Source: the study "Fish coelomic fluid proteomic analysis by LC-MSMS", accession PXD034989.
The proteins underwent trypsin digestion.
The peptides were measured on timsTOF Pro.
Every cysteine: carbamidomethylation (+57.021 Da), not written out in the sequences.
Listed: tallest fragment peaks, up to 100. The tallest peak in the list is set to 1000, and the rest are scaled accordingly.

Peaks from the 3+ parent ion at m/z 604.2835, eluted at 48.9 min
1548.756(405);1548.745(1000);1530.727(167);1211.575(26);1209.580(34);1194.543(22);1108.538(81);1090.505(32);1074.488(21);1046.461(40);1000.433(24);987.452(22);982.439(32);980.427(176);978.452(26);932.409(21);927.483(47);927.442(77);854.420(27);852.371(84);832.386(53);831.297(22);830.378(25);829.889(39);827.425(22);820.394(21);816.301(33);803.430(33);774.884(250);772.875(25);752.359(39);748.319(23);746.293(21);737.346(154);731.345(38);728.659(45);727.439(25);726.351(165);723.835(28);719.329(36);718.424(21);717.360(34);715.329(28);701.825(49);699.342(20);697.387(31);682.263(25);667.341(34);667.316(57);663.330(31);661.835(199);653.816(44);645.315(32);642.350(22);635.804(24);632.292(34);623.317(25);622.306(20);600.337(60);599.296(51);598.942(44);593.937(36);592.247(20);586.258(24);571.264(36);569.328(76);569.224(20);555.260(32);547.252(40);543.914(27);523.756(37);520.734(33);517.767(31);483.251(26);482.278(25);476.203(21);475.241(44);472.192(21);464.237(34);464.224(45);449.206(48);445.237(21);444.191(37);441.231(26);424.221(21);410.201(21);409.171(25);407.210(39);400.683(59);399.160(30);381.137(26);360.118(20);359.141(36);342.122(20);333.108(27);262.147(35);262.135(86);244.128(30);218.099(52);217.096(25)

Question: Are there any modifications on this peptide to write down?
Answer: No reportable modification.

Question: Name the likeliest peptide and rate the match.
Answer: FDPELTKQDDFNVDK (prob. 0.99)

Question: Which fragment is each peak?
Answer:
262.135 y2
737.346 y6
852.371 y7
980.427 y8
1108.538 y9
1209.580 y10
661.835 y11++
726.351 y12++
1548.756 y13
774.884 y13++
832.386 y14++
244.128 y2-H2O
719.329 y6-H2O
1090.505 y9-H2O
717.360 y12-H2O++
1530.727 y13-H2O
407.210 b7-H2O++
586.258 b10-H2O++
441.231 PELT internal
569.328 PELTK internal
697.387 PELTKQ internal

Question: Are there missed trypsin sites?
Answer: Yes, 1: after K7.

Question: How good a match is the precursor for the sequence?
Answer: The mass error is -7.4 ppm, as the calculated m/z is 604.2880.